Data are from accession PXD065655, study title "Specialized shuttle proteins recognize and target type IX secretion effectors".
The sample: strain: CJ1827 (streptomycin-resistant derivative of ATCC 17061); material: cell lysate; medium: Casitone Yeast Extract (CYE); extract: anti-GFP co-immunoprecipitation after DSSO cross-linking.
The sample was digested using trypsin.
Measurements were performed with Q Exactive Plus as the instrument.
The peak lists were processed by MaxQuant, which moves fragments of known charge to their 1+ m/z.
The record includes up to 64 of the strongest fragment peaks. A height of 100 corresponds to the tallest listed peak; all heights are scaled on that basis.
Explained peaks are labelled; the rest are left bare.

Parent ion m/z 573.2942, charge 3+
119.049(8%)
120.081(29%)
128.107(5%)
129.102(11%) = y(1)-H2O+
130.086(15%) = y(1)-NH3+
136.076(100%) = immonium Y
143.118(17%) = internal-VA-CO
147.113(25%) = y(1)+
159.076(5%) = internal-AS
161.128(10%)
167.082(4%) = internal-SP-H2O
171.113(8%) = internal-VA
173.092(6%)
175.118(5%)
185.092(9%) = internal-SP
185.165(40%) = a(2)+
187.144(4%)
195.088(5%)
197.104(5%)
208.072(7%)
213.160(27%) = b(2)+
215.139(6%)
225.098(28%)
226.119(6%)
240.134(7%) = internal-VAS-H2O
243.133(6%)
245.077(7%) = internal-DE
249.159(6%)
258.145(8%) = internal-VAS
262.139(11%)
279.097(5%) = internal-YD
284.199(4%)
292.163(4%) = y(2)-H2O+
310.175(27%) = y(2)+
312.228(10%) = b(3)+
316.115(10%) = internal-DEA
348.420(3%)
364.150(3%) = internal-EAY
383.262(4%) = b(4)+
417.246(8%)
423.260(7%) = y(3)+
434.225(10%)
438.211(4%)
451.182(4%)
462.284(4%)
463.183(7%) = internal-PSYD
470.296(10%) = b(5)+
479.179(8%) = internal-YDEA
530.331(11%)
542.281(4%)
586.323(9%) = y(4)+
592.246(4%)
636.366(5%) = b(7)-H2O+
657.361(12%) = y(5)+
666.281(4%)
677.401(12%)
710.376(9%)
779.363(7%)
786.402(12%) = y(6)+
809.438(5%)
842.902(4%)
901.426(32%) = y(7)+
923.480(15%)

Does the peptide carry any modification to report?
No modification to report.

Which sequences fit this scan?
- VLVASPSYDEAYLYK (near certain)

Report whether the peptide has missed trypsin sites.
None.